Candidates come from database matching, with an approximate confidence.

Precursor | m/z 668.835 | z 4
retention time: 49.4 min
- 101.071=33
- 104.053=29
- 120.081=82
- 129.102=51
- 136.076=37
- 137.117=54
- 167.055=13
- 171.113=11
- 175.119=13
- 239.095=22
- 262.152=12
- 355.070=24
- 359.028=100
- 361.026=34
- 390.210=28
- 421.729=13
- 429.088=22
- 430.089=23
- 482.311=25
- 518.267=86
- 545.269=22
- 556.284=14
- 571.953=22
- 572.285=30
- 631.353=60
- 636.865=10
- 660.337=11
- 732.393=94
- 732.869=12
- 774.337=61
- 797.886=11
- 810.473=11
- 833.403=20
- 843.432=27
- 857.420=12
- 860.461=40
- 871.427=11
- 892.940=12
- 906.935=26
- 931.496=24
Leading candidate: RSVSDNDIRKYEMFAQTLQQSR - 99%
Mods: none | Elemental formula: C112H182N36O38S | Theoretical neutral mass: 2671.3136 Da | Intensity explained: 59% | Bond coverage: 11 of 21 | Taxon: Homo sapiens | Stretches of unproven order: R1-D5, N6-D7, I8-M13
Fragment assignments:
- 101.071=33 immonium Q
- 104.053=29 immonium M
- 120.081=82 immonium F
- 129.102=51 ?
- 136.076=37 immonium Y
- 137.117=54 ?
- 167.055=13 ?
- 171.113=11 ?
- 175.119=13 y(1)
- 239.095=22 ?
- 262.152=12 y(2)
- 355.070=24 ?
- 359.028=100 ?
- 361.026=34 ?
- 390.210=28 y(3)
- 421.729=13 y(7)-H2O²⁺
- 429.088=22 ?
- 430.089=23 ?
- 482.311=25 ?
- 518.267=86 y(4)
- 545.269=22 b(5)
- 556.284=14 ?
- 571.953=22 ?
- 572.285=30 ?
- 631.353=60 y(5)
- 636.865=10 ?
- 660.337=11 ?
- 732.393=94 y(6)
- 732.869=12 ?
- 774.337=61 b(7)
- 797.886=11 b(13)²⁺
- 810.473=11 ?
- 833.403=20 b(21)³⁺
- 843.432=27 y(7)-NH3
- 857.420=12 ?
- 860.461=40 y(7)
- 871.427=11 b(14)²⁺
- 892.940=12 ?
- 906.935=26 b(15)²⁺
- 931.496=24 y(8)

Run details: Sample origin: Homo sapiens. Conditions of this sample: strain: MCF-7; material: cell lysate; method: SILAC, Q Exactive; silac pair: MCF-7 vs MCF-7 control. Proteins were cut into peptides with trypsin. Precursor fragmentation: HCD.